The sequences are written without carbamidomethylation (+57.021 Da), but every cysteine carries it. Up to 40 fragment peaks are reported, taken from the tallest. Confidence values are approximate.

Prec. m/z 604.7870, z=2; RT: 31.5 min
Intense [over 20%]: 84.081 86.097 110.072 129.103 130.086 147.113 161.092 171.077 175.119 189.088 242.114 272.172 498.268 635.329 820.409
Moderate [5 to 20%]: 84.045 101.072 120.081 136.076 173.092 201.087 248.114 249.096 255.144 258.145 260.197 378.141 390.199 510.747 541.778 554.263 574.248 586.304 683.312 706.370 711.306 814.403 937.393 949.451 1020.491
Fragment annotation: 175.119 y1 +R; 272.172 y2 +P; 498.268 y4 +PE; 635.329 y5 +H; 706.370 y6 +A; 820.409 y7 +N; 949.451 y8 +E; 1020.491 y9 +A; 510.747 y9²⁺; 554.263 y10²⁺ +S; 189.088 b2 +TS; 574.248 b6; 711.306 b7 +H; 937.393 b9 +PE; 255.144 y2-NH3; 171.077 b2-H2O; 242.114 b3-H2O; 161.092 a2; 683.312 a7; 173.092 int AE-CO; 201.087 int AE; 84.045 immonium E-H2O; 110.072 immonium H
Peptide: TSAENAHPEPR (99%)
Formula: C49H77N17O19
Calculated monoisotopic mass: 1207.5582 Da
Bond coverage: 9 of 10
Protein: NADH dehydrogenase [ubiquinone] 1 alpha subcomplex subunit 9, mitochondrial (nduf-9, Q9N3H3)
Location: 29-39
Protein's organism: Caenorhabditis elegans

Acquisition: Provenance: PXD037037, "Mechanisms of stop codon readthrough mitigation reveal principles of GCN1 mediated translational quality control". Organisms in this study: Caenorhabditis elegans and Homo sapiens. The protease here was trypsin. Instrument used: Q Exactive HF. Fragmentation used: HCD.